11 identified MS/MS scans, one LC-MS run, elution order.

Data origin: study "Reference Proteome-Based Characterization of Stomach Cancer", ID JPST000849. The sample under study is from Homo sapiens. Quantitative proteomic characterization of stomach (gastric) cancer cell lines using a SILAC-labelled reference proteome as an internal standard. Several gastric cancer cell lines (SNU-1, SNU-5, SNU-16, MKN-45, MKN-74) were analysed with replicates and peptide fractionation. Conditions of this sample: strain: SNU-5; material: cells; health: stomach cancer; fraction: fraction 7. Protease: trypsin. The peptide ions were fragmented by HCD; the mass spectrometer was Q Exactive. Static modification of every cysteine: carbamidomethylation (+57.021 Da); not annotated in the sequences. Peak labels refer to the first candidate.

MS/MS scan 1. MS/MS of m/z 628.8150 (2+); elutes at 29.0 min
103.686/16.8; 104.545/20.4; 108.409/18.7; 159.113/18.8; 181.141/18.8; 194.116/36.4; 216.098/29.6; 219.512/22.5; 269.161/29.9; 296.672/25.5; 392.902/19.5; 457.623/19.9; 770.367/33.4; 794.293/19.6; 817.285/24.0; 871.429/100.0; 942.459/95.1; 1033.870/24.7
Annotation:
y1 +R(+6.02) 181.141
y6 770.367
y7 +T 871.429
y8 +A 942.459
b3 +AGS 216.098
Leading candidate: AGSVATCQAVMR(+6.02)
Probability correct: 90%
Also possible: none
Modified residues: a heavy SILAC label on R12
Elemental formula: C43[13C]6H87N17O17S2
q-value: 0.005

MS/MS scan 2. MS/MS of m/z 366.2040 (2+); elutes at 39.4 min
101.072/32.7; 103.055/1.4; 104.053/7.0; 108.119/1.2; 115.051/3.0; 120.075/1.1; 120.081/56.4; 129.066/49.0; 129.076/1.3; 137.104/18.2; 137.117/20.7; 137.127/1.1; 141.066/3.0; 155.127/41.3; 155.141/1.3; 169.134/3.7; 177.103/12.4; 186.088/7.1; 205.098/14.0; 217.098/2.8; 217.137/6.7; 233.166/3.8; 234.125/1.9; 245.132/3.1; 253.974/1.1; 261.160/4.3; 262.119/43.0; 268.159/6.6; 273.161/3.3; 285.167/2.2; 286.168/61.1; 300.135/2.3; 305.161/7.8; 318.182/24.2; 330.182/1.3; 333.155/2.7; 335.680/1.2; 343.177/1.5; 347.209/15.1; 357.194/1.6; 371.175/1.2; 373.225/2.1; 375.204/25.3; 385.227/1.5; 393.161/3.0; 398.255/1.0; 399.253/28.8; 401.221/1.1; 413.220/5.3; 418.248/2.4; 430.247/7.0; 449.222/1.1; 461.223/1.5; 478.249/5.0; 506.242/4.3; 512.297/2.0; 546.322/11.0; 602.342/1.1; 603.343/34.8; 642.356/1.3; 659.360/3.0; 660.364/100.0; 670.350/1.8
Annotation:
y1 +K(+8.01) 155.127
y2 +M 286.168
y3 +L 399.253
y4 +F 546.322
y5 +G 603.343
y6 +G 660.364
b2 +AG 129.066
b3 +G 186.088
b4 +F 333.155
y1-H2O 137.117
y2-H2O 268.159
a2 101.072
a4 305.161
internal-GG 115.051
internal-GF-CO 177.103
internal-GF 205.098
internal-LM-CO 217.137
internal-FL-CO 233.166
internal-LM 245.132
internal-FL 261.160
internal-GGF 262.119
internal-GFL 318.182
internal-GGFL 375.204
internal-GFLM 449.222
immonium M 104.053
immonium F 120.081
Leading candidate: AGGFLMK(+8.01)
Probability correct: 99%
Also possible: none
Modified residues: a heavy SILAC label on K7
Elemental formula: C27[13C]6H54N6[15N]2O8S
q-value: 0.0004

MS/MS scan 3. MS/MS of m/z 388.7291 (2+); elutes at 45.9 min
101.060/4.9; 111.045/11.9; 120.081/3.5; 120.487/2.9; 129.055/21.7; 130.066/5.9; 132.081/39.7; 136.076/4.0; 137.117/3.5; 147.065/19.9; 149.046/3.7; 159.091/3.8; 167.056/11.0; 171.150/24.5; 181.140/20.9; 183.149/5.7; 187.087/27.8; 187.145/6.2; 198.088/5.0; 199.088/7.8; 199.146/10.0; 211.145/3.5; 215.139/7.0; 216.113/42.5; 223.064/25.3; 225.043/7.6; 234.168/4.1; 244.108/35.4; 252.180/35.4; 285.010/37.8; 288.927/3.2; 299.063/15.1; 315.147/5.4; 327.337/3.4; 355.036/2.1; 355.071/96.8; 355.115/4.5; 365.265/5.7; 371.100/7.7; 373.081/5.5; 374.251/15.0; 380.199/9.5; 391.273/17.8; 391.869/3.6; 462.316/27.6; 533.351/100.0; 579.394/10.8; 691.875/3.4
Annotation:
y1 +R(+6.02) 181.140
y3 +PI 391.273
y4 +A 462.316
y5 +A 533.351
b2 +GW 244.108
b3 +A 315.147
y3-NH3 374.251
a2 216.113
immonium W 159.091
Leading candidate: GWAAPIR(+6.02)
Probability correct: 95%
Also possible: none
Modified residues: a heavy SILAC label on R7
Elemental formula: C30[13C]6H55N11O8
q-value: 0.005

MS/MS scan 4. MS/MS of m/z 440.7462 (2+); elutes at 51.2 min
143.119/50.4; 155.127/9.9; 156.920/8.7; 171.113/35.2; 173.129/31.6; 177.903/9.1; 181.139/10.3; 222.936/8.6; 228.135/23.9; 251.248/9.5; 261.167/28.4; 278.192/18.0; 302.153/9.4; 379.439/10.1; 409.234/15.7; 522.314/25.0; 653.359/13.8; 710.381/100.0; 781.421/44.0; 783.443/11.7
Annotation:
y1 +R(+6.02) 181.139
y2 +P 278.192
y3 +M 409.234
y4 +L 522.314
y5 +M 653.359
y6 +G 710.381
y7 +A 781.421
b2 +VA 171.113
b3 +G 228.135
y2-NH3 261.167
a2 143.119
internal-GML 302.153
Leading candidate: VAGMLMPR(+6.02)
Probability correct: 99%
Also possible: none
Modified residues: a heavy SILAC label on R8
Elemental formula: C31[13C]6H67N11O9S2
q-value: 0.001

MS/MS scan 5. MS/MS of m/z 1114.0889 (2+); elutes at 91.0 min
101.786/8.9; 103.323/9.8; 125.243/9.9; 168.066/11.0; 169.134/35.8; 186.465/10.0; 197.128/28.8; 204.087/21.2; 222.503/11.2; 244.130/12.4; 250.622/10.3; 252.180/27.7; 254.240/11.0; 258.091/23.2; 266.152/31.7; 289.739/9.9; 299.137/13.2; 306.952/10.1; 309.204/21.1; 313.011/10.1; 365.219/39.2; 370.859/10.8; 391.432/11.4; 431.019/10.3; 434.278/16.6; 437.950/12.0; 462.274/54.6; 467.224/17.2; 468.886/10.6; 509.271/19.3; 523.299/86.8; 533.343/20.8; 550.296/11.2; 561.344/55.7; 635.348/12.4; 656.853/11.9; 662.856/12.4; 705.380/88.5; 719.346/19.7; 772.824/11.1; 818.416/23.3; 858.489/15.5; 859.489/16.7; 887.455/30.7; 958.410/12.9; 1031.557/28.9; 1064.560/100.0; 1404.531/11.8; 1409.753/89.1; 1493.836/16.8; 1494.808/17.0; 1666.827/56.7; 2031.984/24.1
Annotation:
y2 +PK(+8.01) 252.180
y5 +PSS 523.299
y11 1031.557
y14++ +PPS 656.853
y15 +P 1409.753
y15++ 705.380
y17 +PC 1666.827
y22++ 1064.560
b2 +VP 197.128
b4 +PA 365.219
b5 +P 462.274
b6 +V 561.344
b8 +PC 818.416
y9-H2O 859.489
a2 169.134
a5 434.278
a6 533.343
internal-PC 258.091
internal-PPA 266.152
internal-PGPSAV 509.271
Leading candidate: VPPAPVPCPPPSPGPSAVPSSPK(+8.01)
Probability correct: 90%
Also possible: none
Modified residues: a heavy SILAC label on K23
Elemental formula: C95[13C]6H159N23[15N]2O29S
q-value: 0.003

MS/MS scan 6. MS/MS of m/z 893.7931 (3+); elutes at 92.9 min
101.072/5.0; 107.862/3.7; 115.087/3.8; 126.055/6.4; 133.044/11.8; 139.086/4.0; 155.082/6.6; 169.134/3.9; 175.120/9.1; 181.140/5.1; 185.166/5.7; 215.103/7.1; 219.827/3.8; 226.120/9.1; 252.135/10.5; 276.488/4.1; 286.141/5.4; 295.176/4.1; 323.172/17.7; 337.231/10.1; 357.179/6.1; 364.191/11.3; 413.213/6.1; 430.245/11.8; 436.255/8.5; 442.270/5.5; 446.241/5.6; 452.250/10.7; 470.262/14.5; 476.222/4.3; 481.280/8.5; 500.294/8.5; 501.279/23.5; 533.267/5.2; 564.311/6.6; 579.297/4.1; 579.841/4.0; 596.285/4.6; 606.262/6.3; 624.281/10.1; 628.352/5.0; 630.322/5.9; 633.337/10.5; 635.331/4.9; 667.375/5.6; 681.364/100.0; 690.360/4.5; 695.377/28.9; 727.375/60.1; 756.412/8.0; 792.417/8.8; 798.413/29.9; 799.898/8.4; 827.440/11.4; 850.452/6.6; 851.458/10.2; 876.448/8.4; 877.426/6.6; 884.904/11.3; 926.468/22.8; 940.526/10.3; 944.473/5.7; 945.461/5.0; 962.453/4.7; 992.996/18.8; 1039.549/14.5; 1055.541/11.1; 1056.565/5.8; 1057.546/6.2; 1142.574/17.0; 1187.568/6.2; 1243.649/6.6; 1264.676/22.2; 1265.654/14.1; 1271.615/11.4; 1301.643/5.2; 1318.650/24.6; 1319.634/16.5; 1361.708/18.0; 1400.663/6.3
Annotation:
y1 +R 175.120
y4 +PAS 430.245
y5 +A 501.279
y6 +E 630.322
y7 +P 727.375
y7++ 364.191
y8 +A 798.413
y9 +Q 926.468
y10 +L 1039.549
y13 +PGA 1264.676
y14 +P 1361.708
y14++ 681.364
y19++ 944.473
y20++ +P 992.996
b2 +PG 155.082
b4 +TT 357.179
b5 +L 470.262
b7 +PQ 695.377
b8 +P 792.417
b13 1318.650
y4-NH3 413.213
b5-H2O 452.250
b13-NH3 1301.643
a5 442.270
a7 667.375
internal-PQ 226.120
internal-PPG 252.135
internal-PQP 323.172
internal-LPQP 436.255
internal-PPGALQ 564.311
internal-PPPATC 624.281
immonium Q 101.072
immonium C(cam) 133.044
Leading candidate: PGTTLPQPPPATCPPGALQAPEAPASR
Probability correct: 99%
Also possible: none
Modified residues: only the fixed ones
Elemental formula: C117H187N33O37S
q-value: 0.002

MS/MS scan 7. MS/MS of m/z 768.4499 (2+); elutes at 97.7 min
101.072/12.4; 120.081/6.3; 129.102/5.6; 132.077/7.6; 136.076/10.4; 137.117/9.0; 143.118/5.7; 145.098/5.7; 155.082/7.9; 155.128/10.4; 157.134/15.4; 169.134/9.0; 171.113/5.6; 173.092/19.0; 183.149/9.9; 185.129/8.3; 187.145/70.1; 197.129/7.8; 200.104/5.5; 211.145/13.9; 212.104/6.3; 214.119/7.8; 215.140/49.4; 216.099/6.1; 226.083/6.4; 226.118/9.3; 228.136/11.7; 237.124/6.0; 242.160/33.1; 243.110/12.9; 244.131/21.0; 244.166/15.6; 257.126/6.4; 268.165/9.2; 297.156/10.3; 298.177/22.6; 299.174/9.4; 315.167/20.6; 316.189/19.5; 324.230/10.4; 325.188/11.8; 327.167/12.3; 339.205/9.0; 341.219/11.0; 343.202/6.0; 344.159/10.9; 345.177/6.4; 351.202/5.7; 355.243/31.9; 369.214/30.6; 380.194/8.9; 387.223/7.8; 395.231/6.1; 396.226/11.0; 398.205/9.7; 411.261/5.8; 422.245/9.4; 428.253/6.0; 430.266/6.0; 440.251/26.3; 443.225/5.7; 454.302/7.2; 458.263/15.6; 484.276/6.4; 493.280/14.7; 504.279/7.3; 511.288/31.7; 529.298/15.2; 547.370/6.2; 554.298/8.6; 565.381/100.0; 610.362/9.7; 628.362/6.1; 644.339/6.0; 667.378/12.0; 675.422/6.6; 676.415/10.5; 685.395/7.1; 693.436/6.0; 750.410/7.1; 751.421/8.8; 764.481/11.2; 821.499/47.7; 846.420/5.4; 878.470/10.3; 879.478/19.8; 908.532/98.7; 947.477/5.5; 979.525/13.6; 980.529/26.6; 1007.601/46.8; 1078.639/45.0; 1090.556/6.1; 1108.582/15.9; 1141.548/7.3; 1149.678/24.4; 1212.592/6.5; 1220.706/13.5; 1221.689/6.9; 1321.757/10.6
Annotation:
y1 +K(+8.01) 155.128
y2 +S 242.160
y3 +L 355.243
y5 +PI 565.381
y6 +Q 693.436
y7 +A 764.481
y8 +G 821.499
y9 +S 908.532
y10 +V 1007.601
y11 +A 1078.639
y12 +A 1149.678
y13 +A 1220.706
y14 +T 1321.757
b2 +TL 215.140
b3 +T 316.189
b4 +A 387.223
b5 +A 458.263
b6 +A 529.298
b7 +V 628.362
y1-H2O 137.117
y5-H2O 547.370
y6-H2O 675.422
y6-NH3 676.415
b2-H2O 197.129
b3-H2O 298.177
b4-H2O 369.214
b5-H2O 440.251
b6-H2O 511.288
b7-H2O 610.362
a2 187.145
a5 430.266
internal-AV-CO 143.118
internal-TA-CO 145.098
internal-TA-H2O 155.082
internal-AV 171.113
internal-TA 173.092
internal-PI-CO 183.149
internal-AQ 200.104
internal-PI 211.145
internal-AAA 214.119
internal-SGA 216.099
internal-QP 226.118
internal-TAA 244.131
internal-GAQ 257.126
internal-AQP 297.156
internal-TAAA 315.167
internal-PIL 324.230
internal-QPI 339.205
internal-SGAQ 344.159
internal-PILS 411.261
immonium Q 101.072
Leading candidate: TLTAAAVSGAQPILSK(+8.01)
Probability correct: 99%
Also possible: none
Modified residues: a heavy SILAC label on K16
Elemental formula: C61[13C]6H118N16[15N]2O22
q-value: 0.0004

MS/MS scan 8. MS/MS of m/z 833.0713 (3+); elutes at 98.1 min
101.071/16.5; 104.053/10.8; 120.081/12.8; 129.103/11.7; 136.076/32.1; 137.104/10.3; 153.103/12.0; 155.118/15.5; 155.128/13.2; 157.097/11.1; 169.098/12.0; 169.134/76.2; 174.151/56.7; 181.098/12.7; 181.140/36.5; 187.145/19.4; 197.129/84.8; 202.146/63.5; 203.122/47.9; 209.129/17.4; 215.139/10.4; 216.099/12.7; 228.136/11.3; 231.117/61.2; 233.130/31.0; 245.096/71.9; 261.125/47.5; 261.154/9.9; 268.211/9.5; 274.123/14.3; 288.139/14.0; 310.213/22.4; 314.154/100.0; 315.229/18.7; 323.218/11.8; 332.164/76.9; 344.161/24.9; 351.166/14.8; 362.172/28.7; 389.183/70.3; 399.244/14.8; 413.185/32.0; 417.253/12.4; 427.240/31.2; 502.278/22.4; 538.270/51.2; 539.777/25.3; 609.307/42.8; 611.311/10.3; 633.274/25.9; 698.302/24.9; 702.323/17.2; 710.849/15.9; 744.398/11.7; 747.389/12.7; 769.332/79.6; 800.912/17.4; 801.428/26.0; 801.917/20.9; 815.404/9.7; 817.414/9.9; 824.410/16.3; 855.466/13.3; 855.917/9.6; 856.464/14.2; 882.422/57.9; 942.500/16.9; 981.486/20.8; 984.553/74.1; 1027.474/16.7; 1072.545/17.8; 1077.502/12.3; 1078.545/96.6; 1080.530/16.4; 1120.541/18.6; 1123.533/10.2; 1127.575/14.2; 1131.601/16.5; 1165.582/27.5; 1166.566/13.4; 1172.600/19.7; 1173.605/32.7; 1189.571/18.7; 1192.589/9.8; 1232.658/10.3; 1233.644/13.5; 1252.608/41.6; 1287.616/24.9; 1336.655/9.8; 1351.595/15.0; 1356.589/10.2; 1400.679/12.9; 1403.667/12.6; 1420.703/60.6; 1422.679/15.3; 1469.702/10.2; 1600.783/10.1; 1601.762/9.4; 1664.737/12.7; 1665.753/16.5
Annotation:
y1 +R(+6.02) 181.140
y5 538.270
y6 +A 609.307
y7 +C 769.332
y8 +I 882.422
y9 +V 981.486
y10 +P 1078.545
y10++ 539.777
y11 +S 1165.582
y12 +S 1252.608
y14 +PA 1420.703
y14++ 710.849
b2 +VM 231.117
b3 +T 332.164
b9 1077.502
y5-NH3++ 261.125
y14-NH3 1403.667
y16-CH4SO 1600.783
b3-H2O 314.154
b4-H2O 427.240
b7-H2O 815.404
a2 203.122
internal-PVI 310.213
internal-PYQ 389.183
internal-PM(+15.99)PA 413.185
internal-PYQPM(+15.99) 633.274
immonium Q 101.071
immonium M 104.053
immonium Y 136.076
Leading candidate: VMTIPYQPM(+15.99)PASSPVICAGGQDR(+6.02)
Probability correct: 99%
Also possible: none
Modified residues: oxidation on M9 and a heavy SILAC label on R23
Elemental formula: C100[13C]6H171N29O34S3
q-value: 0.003

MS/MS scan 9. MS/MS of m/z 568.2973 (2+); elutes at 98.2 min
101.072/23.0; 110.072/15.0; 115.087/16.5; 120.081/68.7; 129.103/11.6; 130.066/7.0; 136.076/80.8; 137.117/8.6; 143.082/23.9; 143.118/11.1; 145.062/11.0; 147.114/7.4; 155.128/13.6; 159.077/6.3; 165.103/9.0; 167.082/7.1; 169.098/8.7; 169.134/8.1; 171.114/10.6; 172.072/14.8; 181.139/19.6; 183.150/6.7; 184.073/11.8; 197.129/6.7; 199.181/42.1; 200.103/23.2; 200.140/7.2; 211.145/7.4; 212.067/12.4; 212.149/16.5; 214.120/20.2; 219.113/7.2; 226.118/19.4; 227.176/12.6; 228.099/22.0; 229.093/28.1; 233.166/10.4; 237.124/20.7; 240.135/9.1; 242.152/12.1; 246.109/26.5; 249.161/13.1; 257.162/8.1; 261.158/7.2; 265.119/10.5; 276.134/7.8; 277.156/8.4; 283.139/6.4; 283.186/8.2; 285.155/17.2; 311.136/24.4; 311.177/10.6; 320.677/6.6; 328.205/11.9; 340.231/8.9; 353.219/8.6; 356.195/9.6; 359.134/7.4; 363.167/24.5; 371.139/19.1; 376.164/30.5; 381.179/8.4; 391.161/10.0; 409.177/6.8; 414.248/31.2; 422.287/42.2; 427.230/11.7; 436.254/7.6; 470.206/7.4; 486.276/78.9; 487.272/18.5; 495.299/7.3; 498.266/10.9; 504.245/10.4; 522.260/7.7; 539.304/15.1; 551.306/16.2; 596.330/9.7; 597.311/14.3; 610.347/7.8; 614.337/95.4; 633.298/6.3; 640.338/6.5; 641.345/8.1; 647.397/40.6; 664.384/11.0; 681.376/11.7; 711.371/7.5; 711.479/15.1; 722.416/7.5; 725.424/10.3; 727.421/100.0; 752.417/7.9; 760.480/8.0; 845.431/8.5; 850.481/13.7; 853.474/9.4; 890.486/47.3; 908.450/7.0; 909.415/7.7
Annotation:
y1 +R(+6.02) 181.139
y2 +F 328.205
y4 +GT 486.276
y5 +Q 614.337
y6 +L 727.421
y7 +Y 890.486
b2 +SG 145.062
b3 +T 246.109
b4 +Y 409.177
b5 +L 522.260
y2-NH3 311.177
y5-H2O 596.330
y5-NH3 597.311
b3-H2O 228.099
b4-H2O 391.161
b5-H2O 504.245
a4 381.179
immonium Q 101.072
immonium F 120.081
immonium Y 136.076
Leading candidate: SGTYLQGTFR(+6.02)
Probability correct: 99%
Also possible: none
Modified residues: a heavy SILAC label on R10
Elemental formula: C44[13C]6H76N14O16
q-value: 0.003

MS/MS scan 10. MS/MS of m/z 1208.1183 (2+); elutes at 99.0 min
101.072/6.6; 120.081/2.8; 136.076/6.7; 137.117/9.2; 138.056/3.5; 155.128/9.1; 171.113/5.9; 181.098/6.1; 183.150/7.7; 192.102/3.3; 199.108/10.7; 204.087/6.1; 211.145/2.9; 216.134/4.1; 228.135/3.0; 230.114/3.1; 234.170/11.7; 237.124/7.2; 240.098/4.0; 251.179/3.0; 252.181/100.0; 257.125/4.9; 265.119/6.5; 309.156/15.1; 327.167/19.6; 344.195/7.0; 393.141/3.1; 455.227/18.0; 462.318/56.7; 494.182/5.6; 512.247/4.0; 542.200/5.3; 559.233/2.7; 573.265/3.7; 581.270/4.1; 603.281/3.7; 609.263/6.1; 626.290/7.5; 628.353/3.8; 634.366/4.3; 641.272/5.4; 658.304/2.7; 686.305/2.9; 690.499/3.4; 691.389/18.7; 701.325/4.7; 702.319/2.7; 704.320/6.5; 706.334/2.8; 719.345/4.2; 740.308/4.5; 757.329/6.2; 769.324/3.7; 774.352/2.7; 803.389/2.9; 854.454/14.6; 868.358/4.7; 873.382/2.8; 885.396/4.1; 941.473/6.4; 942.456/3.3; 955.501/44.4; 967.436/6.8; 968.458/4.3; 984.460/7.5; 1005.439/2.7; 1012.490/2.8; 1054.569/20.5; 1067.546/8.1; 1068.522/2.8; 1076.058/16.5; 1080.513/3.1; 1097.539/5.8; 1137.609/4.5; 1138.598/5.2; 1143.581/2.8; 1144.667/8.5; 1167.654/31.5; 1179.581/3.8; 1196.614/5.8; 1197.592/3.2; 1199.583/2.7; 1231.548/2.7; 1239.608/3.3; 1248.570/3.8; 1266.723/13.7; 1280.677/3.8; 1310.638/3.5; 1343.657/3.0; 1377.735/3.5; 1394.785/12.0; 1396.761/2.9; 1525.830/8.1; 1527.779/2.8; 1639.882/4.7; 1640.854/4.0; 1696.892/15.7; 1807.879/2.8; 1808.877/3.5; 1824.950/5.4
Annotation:
y1 +K(+8.01) 155.128
y2 +P 252.181
y4 +PI 462.318
y6 +GD 634.366
y7 +G 691.389
y8 +Y 854.454
y9 +T 955.501
y10 +V 1054.569
y11 +L 1167.654
y12 +V 1266.723
y13 +Q 1394.785
y14 +M 1525.830
y15 +N 1639.882
y16 +G 1696.892
y17 +Q 1824.950
y20++ +PTQ 1076.058
b2 +YT 265.119
b6 719.345
b11 1248.570
y1-H2O 137.117
y2-H2O 234.170
y20-NH3++ 1067.546
b5-H2O 573.265
b6-H2O 701.325
b6-NH3 702.319
b8-NH3 873.382
b11-NH3 1231.548
b12-H2O 1343.657
a2 237.124
internal-TP-CO 171.113
internal-TP-H2O 181.098
internal-PI-CO 183.150
internal-TP 199.108
internal-PI 211.145
internal-QV 228.135
internal-TQ 230.114
internal-QQ 257.125
internal-PTQ-H2O 309.156
internal-PTQ 327.167
internal-YGGD 393.141
internal-PTQQ 455.227
internal-PTQQG 512.247
internal-PTQQGN 626.290
immonium Q 101.072
immonium Y 136.076
Leading candidate: YTPTQQGNMQVLVTYGGDPIPK(+8.01)
Probability correct: 90%
Also possible: none
Modified residues: a heavy SILAC label on K22
Elemental formula: C101[13C]6H167N25[15N]2O34S
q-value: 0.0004

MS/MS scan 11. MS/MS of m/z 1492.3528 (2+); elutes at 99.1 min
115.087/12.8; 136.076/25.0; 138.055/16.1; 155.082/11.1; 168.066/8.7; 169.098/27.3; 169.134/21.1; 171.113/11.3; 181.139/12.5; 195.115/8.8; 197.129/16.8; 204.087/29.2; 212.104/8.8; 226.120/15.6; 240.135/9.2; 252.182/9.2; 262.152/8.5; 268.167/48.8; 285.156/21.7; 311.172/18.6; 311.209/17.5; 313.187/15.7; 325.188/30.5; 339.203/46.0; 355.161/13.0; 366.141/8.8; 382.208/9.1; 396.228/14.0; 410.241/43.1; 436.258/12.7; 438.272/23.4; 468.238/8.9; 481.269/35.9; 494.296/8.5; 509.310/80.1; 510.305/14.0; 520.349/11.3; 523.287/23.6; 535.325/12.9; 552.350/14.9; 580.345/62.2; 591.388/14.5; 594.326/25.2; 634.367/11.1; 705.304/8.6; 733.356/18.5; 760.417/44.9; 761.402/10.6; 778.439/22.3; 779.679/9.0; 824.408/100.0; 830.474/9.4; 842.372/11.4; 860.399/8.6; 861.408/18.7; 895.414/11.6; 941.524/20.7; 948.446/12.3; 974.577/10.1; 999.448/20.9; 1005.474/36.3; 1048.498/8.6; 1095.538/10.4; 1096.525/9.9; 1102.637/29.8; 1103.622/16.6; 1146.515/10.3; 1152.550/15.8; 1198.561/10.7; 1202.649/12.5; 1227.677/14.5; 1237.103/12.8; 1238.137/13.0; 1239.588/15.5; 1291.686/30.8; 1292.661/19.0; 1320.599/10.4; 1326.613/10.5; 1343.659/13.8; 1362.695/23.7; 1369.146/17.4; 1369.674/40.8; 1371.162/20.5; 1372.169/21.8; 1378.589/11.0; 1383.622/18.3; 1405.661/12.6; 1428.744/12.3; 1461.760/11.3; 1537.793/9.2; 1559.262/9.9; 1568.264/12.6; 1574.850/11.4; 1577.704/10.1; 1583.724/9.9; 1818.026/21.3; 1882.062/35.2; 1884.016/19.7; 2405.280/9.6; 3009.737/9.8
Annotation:
y7 824.408
y10 +ATV 1095.538
y12 +PV 1291.686
y13 +A 1362.695
y14 +V 1461.760
y15 +I 1574.850
y18 +PPI 1882.062
y18++ 941.524
y21++ +PVQ 1103.622
b2 +AP 169.098
b3 +A 240.135
b4 +V 339.203
b5 +A 410.241
b6 +V 509.310
b7 +A 580.345
b9 +PT 778.439
b11 +PV 974.577
b12 +Q 1102.637
y12-CH4SO 1227.677
a4 311.209
a7 552.350
internal-PAV 268.167
internal-PVQ 325.188
internal-PQE 355.161
internal-QPPI 436.258
internal-PAVAV 438.272
internal-PPIIV 520.349
internal-PTPVQ 523.287
internal-PPIIVA 591.388
Leading candidate: APAVAVAPTPVQPPIIVAPVATVPAM(+15.99)PQEK(+8.01)
Probability correct: 90%
Also possible: none
Modified residues: oxidation on M26 and a heavy SILAC label on K30
Elemental formula: C131[13C]6H227N31[15N]2O38S
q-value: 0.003